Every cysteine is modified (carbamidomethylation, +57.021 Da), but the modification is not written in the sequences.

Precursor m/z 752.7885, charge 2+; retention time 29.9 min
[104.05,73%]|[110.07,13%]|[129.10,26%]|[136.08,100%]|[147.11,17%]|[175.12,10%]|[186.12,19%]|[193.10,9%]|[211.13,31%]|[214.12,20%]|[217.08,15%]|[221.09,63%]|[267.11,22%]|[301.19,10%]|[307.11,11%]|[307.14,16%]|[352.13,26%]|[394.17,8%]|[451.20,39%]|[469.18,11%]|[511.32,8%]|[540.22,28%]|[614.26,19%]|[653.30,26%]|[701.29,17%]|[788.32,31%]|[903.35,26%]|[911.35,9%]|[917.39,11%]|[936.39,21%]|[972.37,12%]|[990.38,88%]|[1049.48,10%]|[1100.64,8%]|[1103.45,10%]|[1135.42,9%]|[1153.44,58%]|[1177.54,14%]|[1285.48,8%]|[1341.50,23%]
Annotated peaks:
| m/z | ion |
|---|---|
| 147.11 | y1 +K |
| 307.14 | y2 +C |
| 394.17 | y3 +S |
| 451.20 | y4 +G |
| 614.26 | y5 +Y |
| 701.29 | y6 +S |
| 788.32 | y7 +S |
| 903.35 | y8 +D |
| 990.38 | y9 +S |
| 1153.44 | y10 +Y |
| 1341.50 | y12 +GM |
| 221.09 | b2 +YG |
| 352.13 | b3 +M |
| 129.10 | y1-H2O |
| 972.37 | y9-H2O |
| 193.10 | a2 |
| 104.05 | imm(M) |
| 136.08 | imm(Y) |
Best hit: YGMYSDSSYGSCK (0.99)
PTMs: only the fixed ones
Molecular formula: C63H89N15O24S2
Calculated monoisotopic mass: 1503.5646 Da
Mass error: -1.5 ppm
Intensity explained: 67%
Backbone bonds with an ion: 12 of 12
Protein match: Nicastrin (LOC116299907, A0A6P8I7D1)
Protein positions: 92-104
Observed mass: 1503.562 Da
Residues the ladder does not order: none

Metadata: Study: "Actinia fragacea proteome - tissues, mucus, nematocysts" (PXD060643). The sample was taken from Actinia fragacea. Recorded for this sample: material: nematocysts; extract: SDT buffer protein extract, trypsin digest. Proteins were proteolysed with trypsin. Mass spectrometer used: Q Exactive HF.